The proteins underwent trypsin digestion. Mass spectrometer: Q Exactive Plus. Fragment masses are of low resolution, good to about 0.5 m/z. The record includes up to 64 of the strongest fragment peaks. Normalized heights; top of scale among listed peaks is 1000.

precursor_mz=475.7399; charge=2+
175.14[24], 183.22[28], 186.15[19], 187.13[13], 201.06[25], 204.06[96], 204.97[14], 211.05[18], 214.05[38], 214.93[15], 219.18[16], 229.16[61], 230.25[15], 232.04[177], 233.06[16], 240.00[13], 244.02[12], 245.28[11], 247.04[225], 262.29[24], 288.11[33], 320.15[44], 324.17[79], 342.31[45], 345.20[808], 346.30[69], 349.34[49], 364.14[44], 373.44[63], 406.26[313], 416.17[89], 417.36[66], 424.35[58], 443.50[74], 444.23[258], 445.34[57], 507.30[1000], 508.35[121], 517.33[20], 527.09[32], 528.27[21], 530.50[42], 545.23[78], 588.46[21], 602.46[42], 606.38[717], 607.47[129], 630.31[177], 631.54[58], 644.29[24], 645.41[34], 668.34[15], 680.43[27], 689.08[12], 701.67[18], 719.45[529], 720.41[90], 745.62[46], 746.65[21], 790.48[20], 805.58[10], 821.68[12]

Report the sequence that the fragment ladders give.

Taking the precursor at m/z 475.7399 with its charge of 2+, we get a neutral mass of 949.465 Da.

Take water plus a proton (19.018) as the start and read the y series from the C-terminus:
y1 175.14: +156.12 = R
y2 262.29: +87.15 = S
y3 349.34: +87.05 = S
y4 406.26: +56.92 = G
y5 507.30: +101.04 = T
y6 606.38: +99.08 = V
y7 719.45: +113.07 = L/I
End of the y ladder to MH+: 231.02 = a gap (could be A + C(+57.02), in either order)

b series, N-terminal end first, starting from the mass of a proton (1.007):
b2 232.04: +231.03 = a gap (could be A + C(+57.02), in either order)
b3 345.20: +113.16 = L/I
b4 444.23: +99.03 = V
b5 545.23: +101.00 = T
b6 602.46: +57.23 = G
From the end of the b ladder to the whole peptide (MH+, less water): 330.00 = an open gap

Combined: <gap 231.03>LVTGSSR. These steps give only the mass of each gap. Any L could be I.

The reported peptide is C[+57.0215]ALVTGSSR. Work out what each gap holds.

C[+57.0215]A weighs 231.068, for the gap of 231.03.
Whole peptide: calculated 949.465 Da, measured 949.465.

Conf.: 99%
Peak annotations: {"y1": 175.14, "a2": 204.06, "b2-H2O": 214.05, "b2": 232.04, "y2": 262.29, "b3": 345.20, "y3": 349.34, "y4": 406.26, "b4": 444.23, "b4 M+1": 445.34, "y5": 507.30, "y5 M+1": 508.35, "a5": 517.33, "b5": 545.23, "b6": 602.46, "y6": 606.38, "y6 M+1": 607.47, "y7": 719.45, "y7 M+1": 720.41}